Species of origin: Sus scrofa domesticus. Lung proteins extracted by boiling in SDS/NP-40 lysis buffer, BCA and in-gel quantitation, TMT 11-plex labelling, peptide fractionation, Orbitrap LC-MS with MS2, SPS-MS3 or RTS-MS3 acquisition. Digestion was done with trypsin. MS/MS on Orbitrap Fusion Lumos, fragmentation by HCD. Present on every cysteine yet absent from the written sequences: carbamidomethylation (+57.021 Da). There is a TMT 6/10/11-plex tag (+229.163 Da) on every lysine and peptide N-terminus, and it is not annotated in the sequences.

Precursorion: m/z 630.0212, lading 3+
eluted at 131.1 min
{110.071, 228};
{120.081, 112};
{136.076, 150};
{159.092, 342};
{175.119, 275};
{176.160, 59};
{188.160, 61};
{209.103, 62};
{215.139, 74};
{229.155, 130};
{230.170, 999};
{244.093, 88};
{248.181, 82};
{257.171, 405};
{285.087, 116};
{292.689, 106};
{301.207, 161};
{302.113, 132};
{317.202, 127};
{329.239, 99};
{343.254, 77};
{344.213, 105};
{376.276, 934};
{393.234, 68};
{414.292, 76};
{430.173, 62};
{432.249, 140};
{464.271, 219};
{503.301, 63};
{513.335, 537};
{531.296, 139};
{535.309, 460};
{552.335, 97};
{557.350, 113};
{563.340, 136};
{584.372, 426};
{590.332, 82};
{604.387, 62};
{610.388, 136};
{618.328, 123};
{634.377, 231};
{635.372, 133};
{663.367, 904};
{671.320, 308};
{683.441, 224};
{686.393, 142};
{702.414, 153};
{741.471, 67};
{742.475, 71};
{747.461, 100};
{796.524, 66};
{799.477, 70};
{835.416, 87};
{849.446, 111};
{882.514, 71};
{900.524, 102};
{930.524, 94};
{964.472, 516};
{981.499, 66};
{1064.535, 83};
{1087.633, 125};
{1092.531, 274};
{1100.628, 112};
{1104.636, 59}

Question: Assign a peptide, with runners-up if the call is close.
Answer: SFAQWDQLVAHK (99%)

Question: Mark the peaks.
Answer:
tag ion: 230.170
y1: 376.276
b4: 663.367
y2: 513.335
b6: 964.472
b3: 535.309
y3: 584.372
y2++: 257.171
imm W: 159.092
b7: 1092.531
imm H: 110.071
y4: 683.441
b2: 464.271
a4: 635.372
internal-WD: 302.113
b1: 317.202
imm F: 120.081
b5: 849.446
y3++: 292.689
internal-DQ: 244.093
a7: 1064.535
y5: 796.524
internal-AH: 209.103
internal-QWD: 430.173

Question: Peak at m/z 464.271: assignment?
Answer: The ion observed at m/z 464.271 is b2. It represents the first 2 residues (SF), charge 1+.